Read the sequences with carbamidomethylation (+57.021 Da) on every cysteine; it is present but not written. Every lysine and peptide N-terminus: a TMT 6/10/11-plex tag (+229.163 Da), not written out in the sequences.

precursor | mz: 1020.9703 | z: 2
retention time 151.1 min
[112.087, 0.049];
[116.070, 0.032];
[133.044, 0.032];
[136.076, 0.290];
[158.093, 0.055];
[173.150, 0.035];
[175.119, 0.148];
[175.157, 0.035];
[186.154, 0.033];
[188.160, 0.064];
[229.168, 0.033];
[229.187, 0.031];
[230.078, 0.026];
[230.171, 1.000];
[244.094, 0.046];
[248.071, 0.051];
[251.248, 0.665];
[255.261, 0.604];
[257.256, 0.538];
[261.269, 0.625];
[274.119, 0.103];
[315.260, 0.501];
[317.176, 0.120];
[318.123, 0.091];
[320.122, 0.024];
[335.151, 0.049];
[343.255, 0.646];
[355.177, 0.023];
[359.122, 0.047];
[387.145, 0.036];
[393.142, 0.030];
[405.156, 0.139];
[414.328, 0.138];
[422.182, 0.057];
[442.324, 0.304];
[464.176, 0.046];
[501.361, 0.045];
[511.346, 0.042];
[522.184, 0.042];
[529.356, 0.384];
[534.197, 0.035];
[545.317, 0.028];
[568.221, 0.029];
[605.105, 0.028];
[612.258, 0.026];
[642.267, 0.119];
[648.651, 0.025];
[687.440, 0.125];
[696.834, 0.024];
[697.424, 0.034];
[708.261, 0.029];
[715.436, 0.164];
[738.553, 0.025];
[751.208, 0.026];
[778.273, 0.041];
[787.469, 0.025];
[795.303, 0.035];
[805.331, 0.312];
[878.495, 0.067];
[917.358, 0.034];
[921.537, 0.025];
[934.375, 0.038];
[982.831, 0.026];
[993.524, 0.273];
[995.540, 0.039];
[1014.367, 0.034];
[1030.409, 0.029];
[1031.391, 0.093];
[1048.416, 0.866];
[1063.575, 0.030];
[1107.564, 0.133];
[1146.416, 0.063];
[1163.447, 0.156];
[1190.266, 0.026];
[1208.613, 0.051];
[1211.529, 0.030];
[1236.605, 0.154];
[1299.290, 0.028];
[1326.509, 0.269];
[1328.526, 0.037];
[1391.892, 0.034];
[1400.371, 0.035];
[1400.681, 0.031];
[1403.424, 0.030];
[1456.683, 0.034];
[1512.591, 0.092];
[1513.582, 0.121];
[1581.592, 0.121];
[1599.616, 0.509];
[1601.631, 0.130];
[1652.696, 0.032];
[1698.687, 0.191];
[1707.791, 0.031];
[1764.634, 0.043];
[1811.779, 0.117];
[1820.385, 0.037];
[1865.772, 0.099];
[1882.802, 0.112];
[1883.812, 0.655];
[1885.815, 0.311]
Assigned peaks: y1 175.119, y2 335.151, y3 422.182, y5 642.267, y6 805.331, y7 934.375, y8 1048.416, y9 1163.447, y10 1326.509, y11 1512.591, y12 1599.616, y13 1698.687, b1 343.255, b2 442.324, b3 529.356, b4 715.436, b5 878.495, b6 993.524, b7 1107.564, b8 1236.605, b10 1456.683, y1-NH3 158.093, y2-NH3 318.123, y3-NH3 405.156, y4-NH3 568.221, y8-H2O 1030.409, y8-NH3 1031.391, y9-NH3 1146.416, y12-H2O 1581.592, b3-H2O 511.346, b4-H2O 697.424, a1 315.260, a2 414.328, a3 501.361, a4 687.440, a8 1208.613, int DN 230.078, int NE 244.094, int SC 248.071, int SW 274.119, int DNE 359.122, int YDN 393.142, int NEYG 464.176, int YDNE 522.184, imm. R-NH3 112.087, imm. C(cam) 133.044, imm. Y 136.076, whole tag 230.171, y11 isotope 1513.582
Putative IDs: {"LVSWYDNEYGYSCR": "very strong"}
Molecular formula: C89[13C]4H130N21[15N]O28S
Theoretical neutral mass: 2039.9250 Da
Cleavages seen: 13 of 13
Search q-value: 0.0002
Source protein: Glyceraldehyde-3-phosphate dehydrogenase (MGAL_10B004219, A0A8B6DZ81)
Protein positions: 308-321
Measured neutral mass: 2039.926 Da

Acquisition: The biological material was derived from Mytilus galloprovincialis. The sample: run type: fraction series; material: gills; mixed conditions: control, solvent control (acetone) and TDCPP 10 µg/L at 7 and 28 days; extract: high pH reversed-phase peptide fraction; fraction: fraction 7. Cleavage enzyme: trypsin. What were the spectra measured on? LTQ Orbitrap Elite.